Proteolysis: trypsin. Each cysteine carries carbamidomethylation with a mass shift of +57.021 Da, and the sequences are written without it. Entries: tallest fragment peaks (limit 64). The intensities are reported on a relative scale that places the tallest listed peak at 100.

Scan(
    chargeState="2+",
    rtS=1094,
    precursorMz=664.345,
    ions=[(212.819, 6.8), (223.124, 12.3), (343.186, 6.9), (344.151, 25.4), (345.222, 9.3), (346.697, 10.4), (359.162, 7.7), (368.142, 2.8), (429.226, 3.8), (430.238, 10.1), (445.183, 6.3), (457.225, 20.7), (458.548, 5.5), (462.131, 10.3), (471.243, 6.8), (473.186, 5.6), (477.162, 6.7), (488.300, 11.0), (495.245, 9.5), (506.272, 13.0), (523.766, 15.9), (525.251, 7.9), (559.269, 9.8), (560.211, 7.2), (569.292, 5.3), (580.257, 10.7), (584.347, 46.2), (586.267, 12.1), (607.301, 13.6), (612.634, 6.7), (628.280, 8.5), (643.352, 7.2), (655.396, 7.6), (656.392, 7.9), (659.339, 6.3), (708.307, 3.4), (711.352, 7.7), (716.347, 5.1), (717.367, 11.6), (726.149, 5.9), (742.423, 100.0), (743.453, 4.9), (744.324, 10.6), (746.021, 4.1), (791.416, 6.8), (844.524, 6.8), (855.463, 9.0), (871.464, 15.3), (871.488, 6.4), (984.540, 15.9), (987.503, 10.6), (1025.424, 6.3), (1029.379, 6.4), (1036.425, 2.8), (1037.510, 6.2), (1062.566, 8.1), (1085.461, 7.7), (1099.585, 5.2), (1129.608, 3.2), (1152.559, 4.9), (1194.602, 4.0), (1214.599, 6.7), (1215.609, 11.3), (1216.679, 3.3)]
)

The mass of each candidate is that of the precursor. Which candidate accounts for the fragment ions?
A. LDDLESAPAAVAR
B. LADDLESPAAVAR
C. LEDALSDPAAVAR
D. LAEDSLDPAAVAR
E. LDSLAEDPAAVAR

Option A.

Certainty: very high
Explained peaks: b3+ (344.151), y3+ (345.222), b4+ (457.225), internal DDLE (473.186), y6+ (584.347), b5+ (586.267), y7+ (655.396), y8+ (742.423), y9+ (871.464), y10+ (984.540), y11+ (1099.585), y12+ (1214.599)